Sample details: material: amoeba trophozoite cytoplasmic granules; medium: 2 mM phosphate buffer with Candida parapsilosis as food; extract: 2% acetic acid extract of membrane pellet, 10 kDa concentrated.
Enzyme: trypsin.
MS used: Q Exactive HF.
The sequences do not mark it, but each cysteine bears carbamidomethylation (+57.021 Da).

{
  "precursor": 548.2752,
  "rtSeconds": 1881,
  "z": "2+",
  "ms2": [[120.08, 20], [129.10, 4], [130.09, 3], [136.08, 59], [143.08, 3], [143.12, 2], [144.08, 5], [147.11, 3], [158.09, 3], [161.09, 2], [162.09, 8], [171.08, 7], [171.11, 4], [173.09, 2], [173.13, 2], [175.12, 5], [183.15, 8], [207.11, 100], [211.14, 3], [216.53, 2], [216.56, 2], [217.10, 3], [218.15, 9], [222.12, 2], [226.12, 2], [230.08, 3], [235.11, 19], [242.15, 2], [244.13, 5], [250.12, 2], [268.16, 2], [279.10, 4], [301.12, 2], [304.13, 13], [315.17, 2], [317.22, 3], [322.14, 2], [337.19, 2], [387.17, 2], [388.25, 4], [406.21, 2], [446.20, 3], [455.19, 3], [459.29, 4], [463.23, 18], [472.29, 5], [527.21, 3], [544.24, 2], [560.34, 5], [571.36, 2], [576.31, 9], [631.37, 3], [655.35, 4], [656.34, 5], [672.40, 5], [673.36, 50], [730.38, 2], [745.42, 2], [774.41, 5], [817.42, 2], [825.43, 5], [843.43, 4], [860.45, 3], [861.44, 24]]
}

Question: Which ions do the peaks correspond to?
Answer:
y1 +R 175.12
y4 +SGS 406.21
y5 +G 463.23
y6 +L 576.31
y7 +P 673.36
y7^2 337.19
y8 +T 774.41
y9 +S 861.44
b2 +SF 235.11
b3 +S 322.14
y1-17 158.09
y5-17 446.20
y7-18 655.35
y7-17 656.34
y9-18 843.43
b2-18 217.10
b3-18 304.13
a2 207.11
internal LG-28 143.12
internal LG 171.11
internal PL-28 183.15
internal PL 211.14
internal PLG 268.16
internal LGSG 315.17
imm F 120.08

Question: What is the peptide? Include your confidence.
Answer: SFSTPLGSGSR, 99%
Apparently also in the isolation window: AYDNATAAVAK (2+, m/z 547.78): y1 147.11, y2 218.15, y3 317.22, y4 388.25, y5 459.29, y6 560.34, y8 745.42, y9 860.45